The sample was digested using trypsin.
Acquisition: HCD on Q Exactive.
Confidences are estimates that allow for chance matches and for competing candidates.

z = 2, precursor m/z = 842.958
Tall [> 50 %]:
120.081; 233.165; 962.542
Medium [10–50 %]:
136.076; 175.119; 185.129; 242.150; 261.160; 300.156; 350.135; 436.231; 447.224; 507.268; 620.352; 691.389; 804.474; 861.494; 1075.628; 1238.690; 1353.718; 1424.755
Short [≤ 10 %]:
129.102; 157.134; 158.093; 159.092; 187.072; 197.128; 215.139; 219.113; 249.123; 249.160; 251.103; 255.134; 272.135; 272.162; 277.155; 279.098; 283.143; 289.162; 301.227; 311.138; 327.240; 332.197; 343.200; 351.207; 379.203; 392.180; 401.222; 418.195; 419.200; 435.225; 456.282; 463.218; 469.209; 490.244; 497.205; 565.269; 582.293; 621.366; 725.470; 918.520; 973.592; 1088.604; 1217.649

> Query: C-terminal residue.
R = arginine.

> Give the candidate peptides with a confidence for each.
FIADYLTGLALAFNR
Reliability: 99%
Runners-up: none found

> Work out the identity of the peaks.
y1 175.119
y2 289.162
y3 436.231
y4 507.268
y5 620.352
y6 691.389
y7 804.474
y8 861.494
y9 962.542
y10 1075.628
y11 1238.690
y12 1353.718
y13 1424.755
b2 261.160
b3 332.197
b4 447.224
y1-17 158.093
y2-17 272.135
y3-17 419.200
y4-17 490.244
a2 233.165
internal-IA-28 157.134
internal-IA 185.129
internal-AD 187.072
internal-LT-18 197.128
internal-LT 215.139
internal-AF 219.113
internal-GLA 242.150
internal-YL-28 249.160
internal-DY-28 251.103
internal-LTG 272.162
internal-YL 277.155
internal-DY 279.098
internal-IAD 300.156
internal-TGLA 343.200
internal-ADY 350.135
internal-DYL 392.180
internal-YLTG 435.225
internal-IADY 463.218
imm F 120.081
imm Y 136.076

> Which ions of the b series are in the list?
b2, b3 and b4.